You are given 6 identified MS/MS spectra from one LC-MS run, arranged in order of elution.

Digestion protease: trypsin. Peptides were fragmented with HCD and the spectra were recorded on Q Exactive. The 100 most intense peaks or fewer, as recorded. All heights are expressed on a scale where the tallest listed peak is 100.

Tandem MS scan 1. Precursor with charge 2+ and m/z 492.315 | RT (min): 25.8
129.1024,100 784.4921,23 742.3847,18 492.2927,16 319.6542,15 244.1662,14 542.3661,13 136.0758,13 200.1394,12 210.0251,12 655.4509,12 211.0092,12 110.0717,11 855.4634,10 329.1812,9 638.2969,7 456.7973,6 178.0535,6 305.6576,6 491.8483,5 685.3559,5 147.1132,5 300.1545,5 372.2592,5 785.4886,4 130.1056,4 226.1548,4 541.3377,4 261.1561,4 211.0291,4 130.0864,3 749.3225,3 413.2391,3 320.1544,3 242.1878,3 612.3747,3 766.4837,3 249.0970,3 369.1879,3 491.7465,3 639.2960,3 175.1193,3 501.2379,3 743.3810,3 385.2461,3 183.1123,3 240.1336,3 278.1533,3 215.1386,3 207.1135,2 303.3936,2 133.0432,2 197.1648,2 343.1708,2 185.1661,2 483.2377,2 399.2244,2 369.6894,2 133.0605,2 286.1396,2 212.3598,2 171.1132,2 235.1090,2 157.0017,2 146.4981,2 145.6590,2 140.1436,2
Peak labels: y1 147.1132 | y2 244.1662 | y3 372.2592 | y5 542.3661 | y6 655.4509 | y7 784.4921 | y8²⁺ 456.7973 | b2 200.1394 | b3 329.1812 | b6 612.3747 | y1-H2O 129.1024 | y1-NH3 130.0864 | y2-H2O 226.1548 | y7-H2O 766.4837 | b2-NH3 183.1123 | int(ELG) 300.1545 | int(ELGL) 413.2391 | y1-H2O M+1 130.1056 | y7 M+1 785.4886
Best candidate: AKELGLKPK - 0.99
Molecular formula: C45H82N12O12; Share of listed intensity explained: 51%; Bonds covered: 7 of 8; Neutral mass: 982.615 Da

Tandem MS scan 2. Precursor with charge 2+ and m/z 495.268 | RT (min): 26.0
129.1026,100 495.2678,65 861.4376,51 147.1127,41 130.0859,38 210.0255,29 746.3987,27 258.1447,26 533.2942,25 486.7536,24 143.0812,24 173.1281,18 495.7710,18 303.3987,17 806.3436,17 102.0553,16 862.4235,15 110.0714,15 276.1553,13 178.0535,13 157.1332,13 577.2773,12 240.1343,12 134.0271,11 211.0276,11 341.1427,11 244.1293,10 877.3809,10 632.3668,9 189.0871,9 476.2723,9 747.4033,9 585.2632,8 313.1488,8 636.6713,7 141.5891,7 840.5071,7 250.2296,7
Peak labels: y1 147.1127 | y2 276.1553 | y4 476.2723 | y5 533.2942 | y6 632.3668 | y7 746.3987 | y8 861.4376 | b2 244.1293 | y1-H2O 129.1026 | y1-NH3 130.0859 | y2-H2O 258.1447 | b3-NH3 341.1427 | precursor-NH3²⁺ 486.7536 | precursor²⁺ 495.2678 | E immonium 102.0553 | precursor²⁺ M+1 495.7710 | y7 M+1 747.4033
Best candidate: KDNVGSLEK - 0.99
Molecular formula: C41H72N12O16; Share of listed intensity explained: 65%; Bonds covered: 7 of 8; Neutral mass: 988.521 Da

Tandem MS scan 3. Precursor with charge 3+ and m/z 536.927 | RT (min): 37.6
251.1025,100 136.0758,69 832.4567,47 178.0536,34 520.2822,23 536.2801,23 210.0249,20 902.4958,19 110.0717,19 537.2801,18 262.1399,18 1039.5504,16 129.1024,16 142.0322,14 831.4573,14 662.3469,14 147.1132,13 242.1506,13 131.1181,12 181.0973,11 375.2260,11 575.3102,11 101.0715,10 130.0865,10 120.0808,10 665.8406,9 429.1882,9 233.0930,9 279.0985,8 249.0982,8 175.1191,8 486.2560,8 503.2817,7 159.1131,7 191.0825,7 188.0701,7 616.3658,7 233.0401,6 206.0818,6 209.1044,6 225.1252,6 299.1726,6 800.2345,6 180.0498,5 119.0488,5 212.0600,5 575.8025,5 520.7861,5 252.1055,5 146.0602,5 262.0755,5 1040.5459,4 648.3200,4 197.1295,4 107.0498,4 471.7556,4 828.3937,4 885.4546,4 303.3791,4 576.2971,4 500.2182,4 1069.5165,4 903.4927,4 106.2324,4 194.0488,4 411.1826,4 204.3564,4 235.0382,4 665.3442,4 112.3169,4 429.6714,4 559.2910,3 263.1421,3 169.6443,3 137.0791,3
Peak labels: y1 147.1132 | y2 262.1399 | y3 375.2260 | y4 503.2817 | y5 616.3658 | y7 831.4573 | y8 902.4958 | y9 1039.5504 | y9²⁺ 520.2822 | y11²⁺ 665.8406 | b2 279.0985 | y1-H2O 129.1024 | y1-NH3 130.0865 | y4-NH3 486.2560 | y10-H2O²⁺ 575.3102 | y10-NH3²⁺ 575.8025 | a2 251.1025 | int(HA) 209.1044 | int(QL) 242.1506 | int(YQH) 429.1882 | Q immonium 101.0715 | H immonium 110.0717 | Y immonium 136.0758 | Y immonium M+1 137.0791 | a2 M+1 252.1055 | y2 M+1 263.1421 | y9²⁺ M+1 520.7861 | y8 M+1 903.4927 | y9 M+1 1040.5459
Best candidate: DYYQHASQLQIDK - 0.99
Molecular formula: C71H105N19O24; Share of listed intensity explained: 54%; Bonds covered: 9 of 12; Neutral mass: 1607.759 Da

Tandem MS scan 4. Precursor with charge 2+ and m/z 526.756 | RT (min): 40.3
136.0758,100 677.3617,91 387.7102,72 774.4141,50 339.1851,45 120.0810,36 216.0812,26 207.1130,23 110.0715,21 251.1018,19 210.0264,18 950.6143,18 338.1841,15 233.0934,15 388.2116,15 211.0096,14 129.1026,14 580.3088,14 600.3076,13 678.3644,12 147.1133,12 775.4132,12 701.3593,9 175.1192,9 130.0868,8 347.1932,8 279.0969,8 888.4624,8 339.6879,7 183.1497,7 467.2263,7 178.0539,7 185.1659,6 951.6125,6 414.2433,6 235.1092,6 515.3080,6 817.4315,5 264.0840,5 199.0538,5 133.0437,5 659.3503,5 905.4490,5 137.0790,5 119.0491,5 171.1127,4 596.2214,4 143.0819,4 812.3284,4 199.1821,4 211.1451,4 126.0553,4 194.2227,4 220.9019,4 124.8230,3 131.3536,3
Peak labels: y1 175.1192 | y2 338.1841 | y3 467.2263 | y4 580.3088 | y5 677.3617 | y5²⁺ 339.1851 | y6 774.4141 | y6²⁺ 387.7102 | b2 279.0969 | y5-H2O 659.3503 | a2 251.1018 | int(PL-CO) 183.1497 | int(PL) 211.1451 | Y immonium 136.0758 | Y immonium M+1 137.0790 | y5²⁺ M+1 339.6879 | y6²⁺ M+1 388.2116 | y5 M+1 678.3644 | y6 M+1 775.4132
Best candidate: YDPPLEYR - 0.99
Molecular formula: C49H69N11O15; Share of listed intensity explained: 59%; Bonds covered: 6 of 7; Neutral mass: 1051.497 Da

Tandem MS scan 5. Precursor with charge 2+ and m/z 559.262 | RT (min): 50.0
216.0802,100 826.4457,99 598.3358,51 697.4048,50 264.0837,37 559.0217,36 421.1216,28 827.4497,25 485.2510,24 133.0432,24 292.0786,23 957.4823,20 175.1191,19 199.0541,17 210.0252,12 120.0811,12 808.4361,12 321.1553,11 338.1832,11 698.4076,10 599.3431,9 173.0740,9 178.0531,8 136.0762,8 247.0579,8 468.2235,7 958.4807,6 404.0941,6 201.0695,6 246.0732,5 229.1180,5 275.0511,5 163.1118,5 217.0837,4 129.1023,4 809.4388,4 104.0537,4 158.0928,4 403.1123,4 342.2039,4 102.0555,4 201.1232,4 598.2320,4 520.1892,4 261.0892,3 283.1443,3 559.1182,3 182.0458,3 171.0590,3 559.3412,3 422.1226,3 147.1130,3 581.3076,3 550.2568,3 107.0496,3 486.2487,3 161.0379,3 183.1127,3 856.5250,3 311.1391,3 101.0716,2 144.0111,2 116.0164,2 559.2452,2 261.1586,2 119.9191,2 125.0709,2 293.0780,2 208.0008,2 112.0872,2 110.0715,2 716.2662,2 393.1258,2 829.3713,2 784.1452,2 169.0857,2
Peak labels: y1 175.1191 | y2 338.1832 | y3 485.2510 | y4 598.3358 | y5 697.4048 | y6 826.4457 | y7 957.4823 | b2 292.0786 | b3 421.1216 | b4 520.1892 | y1-NH3 158.0928 | y2-NH3 321.1553 | y3-NH3 468.2235 | y4-NH3 581.3076 | y6-H2O 808.4361 | b3-H2O 403.1123 | a1 133.0432 | a2 264.0837 | a3 393.1258 | precursor-H2O²⁺ 550.2568 | int(EV-CO) 201.1232 | int(EV) 229.1180 | int(ME) 261.0892 | int(LF) 261.1586 | int(FY-CO) 283.1443 | int(FY) 311.1391 | int(EVL) 342.2039 | E immonium 102.0555 | M immonium 104.0537 | R-NH3 immonium 112.0872 | F immonium 120.0811 | Y immonium 136.0762 | b3 M+1 422.1226 | y4 M+1 599.3431 | y5 M+1 698.4076 | y6-H2O M+1 809.4388 | y6 M+1 827.4497 | y7 M+1 958.4807
Best candidate: C[Carbamidomethyl]MEVLFYR - 0.99
Molecular formula: C50H76N12O13S2; Share of listed intensity explained: 66%; Bonds covered: 7 of 7; Neutral mass: 1116.509 Da

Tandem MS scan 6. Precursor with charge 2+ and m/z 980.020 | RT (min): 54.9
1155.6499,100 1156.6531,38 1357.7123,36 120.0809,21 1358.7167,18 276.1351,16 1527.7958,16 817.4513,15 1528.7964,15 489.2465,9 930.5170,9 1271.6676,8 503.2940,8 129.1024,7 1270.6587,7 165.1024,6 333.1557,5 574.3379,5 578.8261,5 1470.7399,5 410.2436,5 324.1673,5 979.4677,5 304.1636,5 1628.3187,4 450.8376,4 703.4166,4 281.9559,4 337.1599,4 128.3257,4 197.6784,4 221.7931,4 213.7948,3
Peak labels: y4 503.2940 | y6 703.4166 | y7 817.4513 | y10 1155.6499 | y11 1270.6587 | y12 1357.7123 | y14 1527.7958 | b3 304.1636 | b5 489.2465 | a2 129.1024 | int(FQ) 276.1351 | int(FQG) 333.1557 | F immonium 120.0809 | y10 M+1 1156.6531 | y11 M+1 1271.6676 | y12 M+1 1358.7167 | y14 M+1 1528.7964
Best candidate: GVFQGISDPQINSLSQLR - 0.99
Molecular formula: C85H139N25O28; Share of listed intensity explained: 81%; Bonds covered: 9 of 17; Neutral mass: 1958.025 Da